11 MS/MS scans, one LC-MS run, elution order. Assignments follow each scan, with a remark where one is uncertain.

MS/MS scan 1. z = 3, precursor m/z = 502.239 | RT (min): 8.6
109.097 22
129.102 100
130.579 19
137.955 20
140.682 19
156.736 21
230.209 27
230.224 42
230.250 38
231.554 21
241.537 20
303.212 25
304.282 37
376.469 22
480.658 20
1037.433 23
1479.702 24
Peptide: KLEPC(+57.02)DSNEEKR 60%
Precursor neutral mass: 1503.695 Da
Identified fragments: 303.212 [y2 +KR]; 1037.433 [y8]

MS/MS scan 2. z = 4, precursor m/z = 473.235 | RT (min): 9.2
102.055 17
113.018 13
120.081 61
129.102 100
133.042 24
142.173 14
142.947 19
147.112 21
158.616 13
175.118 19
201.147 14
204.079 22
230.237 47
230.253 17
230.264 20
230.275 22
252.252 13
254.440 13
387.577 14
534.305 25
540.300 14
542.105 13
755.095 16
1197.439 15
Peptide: unidentified
Precursor neutral mass: 1888.911 Da

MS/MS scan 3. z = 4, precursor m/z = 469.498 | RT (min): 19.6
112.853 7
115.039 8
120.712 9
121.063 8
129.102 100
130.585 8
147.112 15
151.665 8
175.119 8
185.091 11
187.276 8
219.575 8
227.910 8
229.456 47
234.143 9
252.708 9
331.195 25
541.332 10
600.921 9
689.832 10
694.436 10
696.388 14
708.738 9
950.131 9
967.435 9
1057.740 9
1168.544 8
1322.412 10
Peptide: unassigned
Precursor neutral mass: 1873.963 Da

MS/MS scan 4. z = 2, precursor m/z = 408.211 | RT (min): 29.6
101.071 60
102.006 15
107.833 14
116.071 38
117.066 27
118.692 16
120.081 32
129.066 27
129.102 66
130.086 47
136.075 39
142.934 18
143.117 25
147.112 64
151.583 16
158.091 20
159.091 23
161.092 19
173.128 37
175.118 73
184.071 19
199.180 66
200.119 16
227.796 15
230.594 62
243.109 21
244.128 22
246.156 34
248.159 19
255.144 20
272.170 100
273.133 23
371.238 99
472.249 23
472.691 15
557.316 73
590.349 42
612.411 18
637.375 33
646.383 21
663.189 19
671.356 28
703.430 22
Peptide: GSNWVPR 90%
Intensity explained: 31%; Precursor neutral mass: 814.407 Da
Identified fragments: 175.118 [y1 +R]; 272.170 [y2 +P]; 371.238 [y3 +V]; 557.316 [y4 +W]; 671.356 [y5 +N]; 158.091 [y1-NH3]; 255.144 [y2-NH3]; 117.066 [a2]; 159.091 [imm W]

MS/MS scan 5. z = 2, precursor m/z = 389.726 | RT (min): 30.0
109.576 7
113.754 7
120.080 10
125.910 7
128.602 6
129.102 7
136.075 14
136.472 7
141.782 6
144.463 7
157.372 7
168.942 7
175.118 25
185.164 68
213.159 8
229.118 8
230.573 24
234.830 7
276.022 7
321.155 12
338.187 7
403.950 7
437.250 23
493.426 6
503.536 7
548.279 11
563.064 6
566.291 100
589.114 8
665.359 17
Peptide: IVGTFNK 30%
Precursor neutral mass: 777.437 Da
Identified fragments: 566.291 [y5]; 665.359 [y6 +V]; 213.159 [b2 +IV]; 129.102 [y1-H2O]; 548.279 [y5-H2O]; 185.164 [a2]; 120.080 [imm F]

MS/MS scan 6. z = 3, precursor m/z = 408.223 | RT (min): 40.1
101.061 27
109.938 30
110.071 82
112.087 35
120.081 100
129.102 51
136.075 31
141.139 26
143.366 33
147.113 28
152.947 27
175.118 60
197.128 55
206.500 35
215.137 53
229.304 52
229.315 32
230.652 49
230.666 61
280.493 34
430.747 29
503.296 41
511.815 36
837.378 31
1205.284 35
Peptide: unidentified
Precursor neutral mass: 1221.647 Da

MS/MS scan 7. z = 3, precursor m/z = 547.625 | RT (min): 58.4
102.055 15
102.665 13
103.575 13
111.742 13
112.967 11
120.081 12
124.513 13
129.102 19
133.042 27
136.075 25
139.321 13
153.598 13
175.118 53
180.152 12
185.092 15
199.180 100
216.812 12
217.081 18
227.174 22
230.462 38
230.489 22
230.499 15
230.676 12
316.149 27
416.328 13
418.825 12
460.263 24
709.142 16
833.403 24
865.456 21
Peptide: none found
Precursor neutral mass: 1639.853 Da

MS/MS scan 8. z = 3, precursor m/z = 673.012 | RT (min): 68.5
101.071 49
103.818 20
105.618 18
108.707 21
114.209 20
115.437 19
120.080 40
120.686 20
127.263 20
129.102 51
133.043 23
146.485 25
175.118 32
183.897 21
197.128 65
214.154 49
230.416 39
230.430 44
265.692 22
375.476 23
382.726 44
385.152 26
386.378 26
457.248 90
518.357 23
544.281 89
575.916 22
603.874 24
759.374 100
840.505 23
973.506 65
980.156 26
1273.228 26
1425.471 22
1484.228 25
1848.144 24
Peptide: unknown
Precursor neutral mass: 2016.014 Da

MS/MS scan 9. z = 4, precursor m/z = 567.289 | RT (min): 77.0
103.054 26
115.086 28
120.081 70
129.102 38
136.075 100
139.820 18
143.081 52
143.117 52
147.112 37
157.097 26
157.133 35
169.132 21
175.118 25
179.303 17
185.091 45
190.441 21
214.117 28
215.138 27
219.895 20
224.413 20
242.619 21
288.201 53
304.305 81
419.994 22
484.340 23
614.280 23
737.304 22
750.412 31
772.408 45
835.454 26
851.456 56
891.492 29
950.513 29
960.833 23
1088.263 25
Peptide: unidentified
Precursor neutral mass: 2265.127 Da

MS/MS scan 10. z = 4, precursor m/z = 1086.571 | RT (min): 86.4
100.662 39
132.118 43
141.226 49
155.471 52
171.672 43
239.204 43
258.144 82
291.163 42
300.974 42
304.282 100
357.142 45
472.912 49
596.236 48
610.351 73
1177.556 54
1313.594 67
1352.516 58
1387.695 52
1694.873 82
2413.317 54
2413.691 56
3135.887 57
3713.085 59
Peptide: no confident match
Precursor neutral mass: 4342.255 Da

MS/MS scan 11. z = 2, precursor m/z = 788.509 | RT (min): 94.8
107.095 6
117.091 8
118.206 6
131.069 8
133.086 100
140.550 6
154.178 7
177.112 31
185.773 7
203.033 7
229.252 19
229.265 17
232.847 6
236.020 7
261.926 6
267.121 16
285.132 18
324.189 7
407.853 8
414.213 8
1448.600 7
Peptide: none found
Precursor neutral mass: 1575.003 Da

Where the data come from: Sample organism: Homo sapiens. The sample: strain: HEK293T; material: cells, streptavidin pull-down of biotinylated proteins; treatment: biotin; dose: 500 µM biotin; time: 0.5 h biotin labelling; medium: DMEM with 10% fetal bovine serum. The protease here was trypsin. The peptide ions were fragmented by HCD; the mass spectrometer was LTQ Orbitrap Velos.